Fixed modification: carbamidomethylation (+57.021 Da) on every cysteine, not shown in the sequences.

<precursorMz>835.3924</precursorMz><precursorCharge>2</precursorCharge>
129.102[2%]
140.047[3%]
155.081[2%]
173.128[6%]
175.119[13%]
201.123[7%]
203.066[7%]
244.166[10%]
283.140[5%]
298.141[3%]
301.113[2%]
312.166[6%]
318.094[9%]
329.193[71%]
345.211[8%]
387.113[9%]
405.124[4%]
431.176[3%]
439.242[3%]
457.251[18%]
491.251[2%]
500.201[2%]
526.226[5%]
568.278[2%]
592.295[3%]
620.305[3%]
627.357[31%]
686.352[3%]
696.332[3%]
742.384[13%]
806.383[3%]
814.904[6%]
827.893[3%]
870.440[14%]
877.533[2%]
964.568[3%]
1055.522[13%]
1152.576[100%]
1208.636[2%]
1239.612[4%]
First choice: ISDDSPGQQDGIQPGR
Probability: 0.99
PTMs: none
Chemical formula: C67H108N22O28
Calculated monoisotopic mass: 1668.7703 Da
Precursor error: -0.1 ppm
Order not fixed by the main ion series: I1-S2, G7-Q8, G11-I12, P14-G15
Fragment matches: 155.081 [int PG], 173.128 [a2], 175.119 [y1], 201.123 [b2], 203.066 [int SD], 283.140 [int PGQ], 298.141 [b3-H2O], 301.113 [int QDG], 312.166 [y3-NH3], 318.094 [int SDD], 329.193 [y3], 405.124 [int SDDS], 431.176 [b4], 439.242 [y4-H2O], 457.251 [y4], 500.201 [b5-H2O], 526.226 [int PGQQD], 568.278 [y11-NH3++], 620.305 [y12++], 627.357 [y6], 742.384 [y7], 870.440 [y8], 1055.522 [y10], 1152.576 [y11], 1239.612 [y12]

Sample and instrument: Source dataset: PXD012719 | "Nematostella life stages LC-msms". Sample origin: Nematostella vectensis. Proteolysis was carried out with trypsin. Instrument used: Q Exactive. The peak lists were processed by MaxQuant, which moves fragments of known charge to their 1+ m/z.